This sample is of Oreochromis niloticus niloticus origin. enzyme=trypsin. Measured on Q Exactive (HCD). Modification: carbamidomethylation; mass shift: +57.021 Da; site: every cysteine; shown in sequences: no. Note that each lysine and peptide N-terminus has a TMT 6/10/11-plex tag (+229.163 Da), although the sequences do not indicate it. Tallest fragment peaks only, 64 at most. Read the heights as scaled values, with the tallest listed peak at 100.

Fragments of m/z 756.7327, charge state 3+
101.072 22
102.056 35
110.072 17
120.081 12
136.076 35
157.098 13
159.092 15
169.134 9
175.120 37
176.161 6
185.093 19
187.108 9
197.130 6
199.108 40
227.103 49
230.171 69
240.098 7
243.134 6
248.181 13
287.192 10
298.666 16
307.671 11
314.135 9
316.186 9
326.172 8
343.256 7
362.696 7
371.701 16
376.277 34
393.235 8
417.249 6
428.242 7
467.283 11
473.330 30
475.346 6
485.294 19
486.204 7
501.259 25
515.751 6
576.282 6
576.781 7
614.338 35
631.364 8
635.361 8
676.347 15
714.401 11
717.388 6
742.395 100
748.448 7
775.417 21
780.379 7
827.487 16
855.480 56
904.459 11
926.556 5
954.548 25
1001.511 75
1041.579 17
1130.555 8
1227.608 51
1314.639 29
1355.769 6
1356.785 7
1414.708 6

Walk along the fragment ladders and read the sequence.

Precursor (3+) at m/z 756.7327: neutral mass 2267.176 Da.

y series from the C-terminal end, starting value H2O + H+ (19.018):
y1 175.120: +156.102 = R
y3 417.249: +242.129 = a gap that may be E + L/I (this step gives no order)
y5 676.347: +259.098 = a gap that may be C(+57.02) + V, or M + Q (this step gives no order)
y6 775.417: +99.070 = V
y7 904.459: +129.042 = E
y8 1001.511: +97.052 = P
y9 1130.555: +129.044 = E
y10 1227.608: +97.053 = P
y11 1314.639: +87.031 = S
What is left from the last y ion to MH+: 953.54 = an unread stretch

b ions: N-terminus first, starting mass one proton (1.007):
b1 287.192: +286.185 = G with the terminal +229.16
b3 485.294: +198.102 = a gap that may be P + T (this step gives no order)
b4 614.338: +129.044 = E
b5 742.395: +128.057 = Q
b6 855.480: +113.085 = L/I
b7 954.548: +99.068 = V
b8 1041.579: +87.031 = S

From these steps alone: G(198.102 Da)EQLVSPEPEV(259.098 Da)(242.129 Da)R. Each L may be isoleucine.

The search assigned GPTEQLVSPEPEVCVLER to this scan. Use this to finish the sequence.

The gap of 198.102 is PT, calculated 198.100.
The gap of 259.098 is C(+57.02)V, calculated 259.099.
The gap of 242.129 is LE, calculated 242.127.
The whole peptide comes to 2267.167 Da, against 2267.176 measured.

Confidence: near certain
Marked peaks:
m/z 101.07: imm(Q)
m/z 102.06: imm(E)
m/z 157.10: internal SP-28
m/z 175.12: y1
m/z 185.09: internal SP
m/z 187.11: internal VS
m/z 199.11: internal PT
m/z 227.10: internal PE
m/z 230.17: intact tag
m/z 243.13: internal LE
m/z 287.19: b1
m/z 314.14: internal SPE
m/z 326.17: internal PEV
m/z 417.25: y3
m/z 467.28: b3-18
m/z 485.29: b3
m/z 486.20: internal PEVC
m/z 501.26: y8^2+
m/z 614.34: b4
m/z 676.35: y5
m/z 714.40: a5
m/z 742.40: b5
m/z 775.42: y6
m/z 827.49: a6
m/z 855.48: b6
m/z 904.46: y7
m/z 926.56: a7
m/z 954.55: b7
m/z 1001.51: y8
m/z 1041.58: b8
m/z 1130.56: y9
m/z 1227.61: y10
m/z 1314.64: y11